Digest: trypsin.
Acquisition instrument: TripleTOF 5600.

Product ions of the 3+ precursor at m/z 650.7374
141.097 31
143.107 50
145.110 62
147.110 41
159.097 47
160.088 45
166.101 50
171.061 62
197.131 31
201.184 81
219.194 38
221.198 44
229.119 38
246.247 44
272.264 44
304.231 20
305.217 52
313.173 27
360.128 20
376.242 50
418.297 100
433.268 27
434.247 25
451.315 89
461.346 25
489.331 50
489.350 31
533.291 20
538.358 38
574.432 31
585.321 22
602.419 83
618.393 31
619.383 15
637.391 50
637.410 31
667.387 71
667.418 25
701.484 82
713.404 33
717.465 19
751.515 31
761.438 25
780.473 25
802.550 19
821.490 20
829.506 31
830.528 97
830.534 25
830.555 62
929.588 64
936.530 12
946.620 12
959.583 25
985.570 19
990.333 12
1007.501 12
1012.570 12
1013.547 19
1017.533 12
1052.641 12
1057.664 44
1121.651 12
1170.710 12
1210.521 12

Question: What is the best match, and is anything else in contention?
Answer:
- [+304.2054]-ALLVEVQLLESK[+304.2054] [99%]

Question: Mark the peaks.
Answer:
* 830.528 = b5
* 451.315 = y1
* 602.419 = b3
* 701.484 = b4
* 667.387 = y3
* 929.588 = b6
* 489.331 = b2
* 1057.664 = b7
* 538.358 = y2
* 574.432 = a3
* 461.346 = a2
* 780.473 = y4

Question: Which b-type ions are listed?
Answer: b2, b3, b4, b5, b6 and b7.